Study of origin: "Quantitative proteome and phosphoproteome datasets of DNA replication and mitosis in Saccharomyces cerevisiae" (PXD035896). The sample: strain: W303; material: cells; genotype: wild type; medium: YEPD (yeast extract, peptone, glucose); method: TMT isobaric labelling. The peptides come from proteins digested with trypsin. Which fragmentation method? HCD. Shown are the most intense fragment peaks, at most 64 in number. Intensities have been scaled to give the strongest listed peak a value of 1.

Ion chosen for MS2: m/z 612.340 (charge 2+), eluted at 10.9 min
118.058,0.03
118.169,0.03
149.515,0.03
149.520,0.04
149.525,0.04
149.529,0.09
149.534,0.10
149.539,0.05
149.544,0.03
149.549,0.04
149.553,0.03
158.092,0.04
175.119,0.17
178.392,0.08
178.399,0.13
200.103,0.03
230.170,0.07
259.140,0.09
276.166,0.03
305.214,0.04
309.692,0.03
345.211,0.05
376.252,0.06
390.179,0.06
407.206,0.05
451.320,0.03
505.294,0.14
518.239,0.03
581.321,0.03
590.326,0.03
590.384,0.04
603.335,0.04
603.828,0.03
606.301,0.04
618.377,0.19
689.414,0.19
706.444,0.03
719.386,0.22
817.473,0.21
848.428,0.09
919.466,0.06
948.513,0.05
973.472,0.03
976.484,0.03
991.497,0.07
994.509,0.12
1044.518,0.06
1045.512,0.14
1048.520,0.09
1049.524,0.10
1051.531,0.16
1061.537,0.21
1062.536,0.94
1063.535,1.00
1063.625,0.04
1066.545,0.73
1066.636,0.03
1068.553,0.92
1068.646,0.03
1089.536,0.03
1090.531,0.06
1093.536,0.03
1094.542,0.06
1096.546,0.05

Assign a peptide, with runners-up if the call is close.
1. (tmtpro)-AELAQMTR 0.99

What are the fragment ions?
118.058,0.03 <unassigned>
118.169,0.03 <unassigned>
149.515,0.03 <unassigned>
149.520,0.04 <unassigned>
149.525,0.04 <unassigned>
149.529,0.09 <unassigned>
149.534,0.10 <unassigned>
149.539,0.05 <unassigned>
149.544,0.03 <unassigned>
149.549,0.04 <unassigned>
149.553,0.03 <unassigned>
158.092,0.04 <y1-NH3+>
175.119,0.17 <y1+>
178.392,0.08 <unassigned>
178.399,0.13 <unassigned>
200.103,0.03 <unassigned>
230.170,0.07 <unassigned>
259.140,0.09 <y2-NH3+>
276.166,0.03 <y2+>
305.214,0.04 <tag ion>
309.692,0.03 <unassigned>
345.211,0.05 <unassigned>
376.252,0.06 <b1+>
390.179,0.06 <y3-NH3+>
407.206,0.05 <y3+>
451.320,0.03 <unassigned>
505.294,0.14 <b2+>
518.239,0.03 <y4-NH3+>
581.321,0.03 <unassigned>
590.326,0.03 <unassigned>
590.384,0.04 <a3+>
603.335,0.04 <prec-H2O++>
603.828,0.03 <prec-NH3++>
606.301,0.04 <y5+>
618.377,0.19 <b3+>
689.414,0.19 <b4+>
706.444,0.03 <unassigned>
719.386,0.22 <y6+>
817.473,0.21 <b5+>
848.428,0.09 <y7+>
919.466,0.06 <unassigned>
948.513,0.05 <b6+>
973.472,0.03 <unassigned>
976.484,0.03 <unassigned>
991.497,0.07 <unassigned>
994.509,0.12 <unassigned>
1044.518,0.06 <unassigned>
1045.512,0.14 <unassigned>
1048.520,0.09 <unassigned>
1049.524,0.10 <unassigned>
1051.531,0.16 <unassigned>
1061.537,0.21 <unassigned>
1062.536,0.94 <unassigned>
1063.535,1.00 <unassigned>
1063.625,0.04 <unassigned>
1066.545,0.73 <unassigned>
1066.636,0.03 <unassigned>
1068.553,0.92 <unassigned>
1068.646,0.03 <unassigned>
1089.536,0.03 <unassigned>
1090.531,0.06 <unassigned>
1093.536,0.03 <unassigned>
1094.542,0.06 <unassigned>
1096.546,0.05 <unassigned>

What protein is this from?
Protein STB1 (STB1, P42845), residues 22 to 29.

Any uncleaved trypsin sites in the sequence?
None present.

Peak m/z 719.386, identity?
m/z 719.386 is assigned as y6+, that is, the last 6 residues (LAQMTR), charge 1+.